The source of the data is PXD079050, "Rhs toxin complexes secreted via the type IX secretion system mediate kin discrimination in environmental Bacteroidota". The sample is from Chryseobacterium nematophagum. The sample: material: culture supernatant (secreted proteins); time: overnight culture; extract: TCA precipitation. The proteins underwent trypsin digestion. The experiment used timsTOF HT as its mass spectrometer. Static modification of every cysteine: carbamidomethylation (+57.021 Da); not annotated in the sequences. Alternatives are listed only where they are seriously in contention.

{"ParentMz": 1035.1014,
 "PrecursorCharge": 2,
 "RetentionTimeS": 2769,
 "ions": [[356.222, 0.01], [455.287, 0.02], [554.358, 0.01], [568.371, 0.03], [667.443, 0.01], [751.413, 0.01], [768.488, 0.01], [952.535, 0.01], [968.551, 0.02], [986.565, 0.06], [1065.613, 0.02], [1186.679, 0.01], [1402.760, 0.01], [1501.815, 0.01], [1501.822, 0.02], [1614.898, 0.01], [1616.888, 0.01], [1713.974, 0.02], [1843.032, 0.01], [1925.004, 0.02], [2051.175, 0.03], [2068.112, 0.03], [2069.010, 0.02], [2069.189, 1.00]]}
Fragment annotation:
b3	356.222
b4	455.287
b5	568.371
b6	667.443
y14^2	751.413
b7	768.488
b9-18	952.535
y9-18	968.551
y9	986.565
b10-18	1065.613
y11	1186.679
y13	1402.760
y14	1501.822
y15	1614.898
y16	1713.974
y17	1843.032
precursor	2069.189
Likeliest peptide: LLEVIVTDSIPVKNNLSSK, probability 0.90
Modifications: none | Molecular formula: C92H161N23O30 | Share of listed intensity explained: 90% | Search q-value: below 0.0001 | Source protein: ribose-phosphate diphosphokinase (D1631_02560, A0A3M7TBM9) | Residues the ladder does not order: S9-I10, P11-K19